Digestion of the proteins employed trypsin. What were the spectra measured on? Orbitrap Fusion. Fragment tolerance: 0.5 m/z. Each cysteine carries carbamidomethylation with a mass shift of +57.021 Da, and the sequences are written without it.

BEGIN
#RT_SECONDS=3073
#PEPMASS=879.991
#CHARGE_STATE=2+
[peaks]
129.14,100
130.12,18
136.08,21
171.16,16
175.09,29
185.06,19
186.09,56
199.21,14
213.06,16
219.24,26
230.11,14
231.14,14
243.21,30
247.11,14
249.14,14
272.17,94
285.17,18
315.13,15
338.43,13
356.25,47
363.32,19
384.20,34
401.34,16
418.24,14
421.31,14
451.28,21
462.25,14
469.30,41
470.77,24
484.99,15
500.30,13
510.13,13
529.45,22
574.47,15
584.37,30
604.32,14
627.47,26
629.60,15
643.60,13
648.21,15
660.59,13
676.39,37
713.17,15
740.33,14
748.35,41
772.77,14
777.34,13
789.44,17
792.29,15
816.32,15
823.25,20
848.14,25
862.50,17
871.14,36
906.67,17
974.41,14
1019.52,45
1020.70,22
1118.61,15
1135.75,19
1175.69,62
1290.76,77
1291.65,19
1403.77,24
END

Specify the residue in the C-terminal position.
The residue is arginine (R).

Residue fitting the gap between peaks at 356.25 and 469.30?
The peaks are 113.05 apart, matching leucine or isoleucine (L/I) with residue mass 113.08.

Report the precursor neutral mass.
A neutral mass of 1757.967 Da follows from (m/z − 1.00728) × 2.

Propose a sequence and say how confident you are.
LGGKIDGVETIFKEPR
Certainty: very high, 99%
Competing matches: n/a

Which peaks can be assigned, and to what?
175.09 (y1) | 272.17 (y2) | 401.34 (y3) | 529.45 (y4) | 676.39 (y5) | 789.44 (y6) | 1019.52 (y8) | 1118.61 (y9) | 1175.69 (y10) | 1290.76 (y11) | 1403.77 (y12) | 171.16 (b2) | 356.25 (b4) | 469.30 (b5) | 584.37 (b6) | 740.33 (b8) | 384.20 (y3-NH3) | 451.28 (b5-H2O) | 871.14 (precursor-H2O++) | 1020.70 (y8 iso1) | 1291.65 (y11 iso1)

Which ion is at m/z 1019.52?
For m/z 1019.52, the assignment is y8: the last 8 residues (ETIFKEPR), charge 1+.